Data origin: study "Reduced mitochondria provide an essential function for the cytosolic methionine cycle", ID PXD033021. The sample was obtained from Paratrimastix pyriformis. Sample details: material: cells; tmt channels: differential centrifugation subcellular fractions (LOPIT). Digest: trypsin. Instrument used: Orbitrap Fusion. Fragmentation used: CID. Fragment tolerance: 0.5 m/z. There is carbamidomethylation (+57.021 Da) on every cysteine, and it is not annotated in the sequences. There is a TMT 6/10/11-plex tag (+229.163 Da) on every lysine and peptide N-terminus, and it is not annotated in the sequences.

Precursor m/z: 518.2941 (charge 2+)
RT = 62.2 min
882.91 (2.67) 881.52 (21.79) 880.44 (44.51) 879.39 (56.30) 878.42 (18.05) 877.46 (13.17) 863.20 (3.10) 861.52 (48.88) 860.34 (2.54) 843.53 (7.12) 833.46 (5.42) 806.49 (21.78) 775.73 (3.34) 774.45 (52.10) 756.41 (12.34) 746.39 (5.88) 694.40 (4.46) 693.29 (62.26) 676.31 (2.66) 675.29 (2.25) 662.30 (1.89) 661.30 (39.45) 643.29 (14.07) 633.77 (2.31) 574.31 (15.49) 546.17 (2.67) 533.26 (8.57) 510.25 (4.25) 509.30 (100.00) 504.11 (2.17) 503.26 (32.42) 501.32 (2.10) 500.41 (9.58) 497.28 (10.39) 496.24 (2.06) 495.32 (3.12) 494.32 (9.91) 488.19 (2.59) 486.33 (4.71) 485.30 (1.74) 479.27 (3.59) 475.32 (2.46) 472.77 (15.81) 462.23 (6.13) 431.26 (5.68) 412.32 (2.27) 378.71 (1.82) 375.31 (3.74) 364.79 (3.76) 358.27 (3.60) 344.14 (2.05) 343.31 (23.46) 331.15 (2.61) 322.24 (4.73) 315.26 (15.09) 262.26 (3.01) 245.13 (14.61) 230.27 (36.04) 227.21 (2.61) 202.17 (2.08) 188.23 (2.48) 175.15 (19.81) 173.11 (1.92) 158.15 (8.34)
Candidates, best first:
1. ICASLSR	0.99
Intensity explained: 61%
Cleavages seen: 6 of 6
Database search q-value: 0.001
Protein match: Long-chain primary alcohol dehydrogenase AdhA (PAPYR_3614, A0ABQ8UM26)
Position in protein: 206-212
Species: Paratrimastix pyriformis
Annotated peaks: 158.15: y1-17, 175.15: y1, 245.13: y2-17, 262.26: y2, 315.26: a1, 343.31: b1, 358.27: y3-17, 375.31: y3, 462.23: y4, 475.32: a2, 485.30: b2-18, 503.26: b2, 504.11: b2+i, 509.30: precursor-18^2, 533.26: y5, 574.31: b3, 643.29: b4-18, 661.30: b4, 662.30: b4+i, 675.29: y6-18, 676.31: y6-17, 693.29: y6, 694.40: y6+i, 746.39: a5, 756.41: b5-18, 774.45: b5, 833.46: a6, 843.53: b6-18, 861.52: b6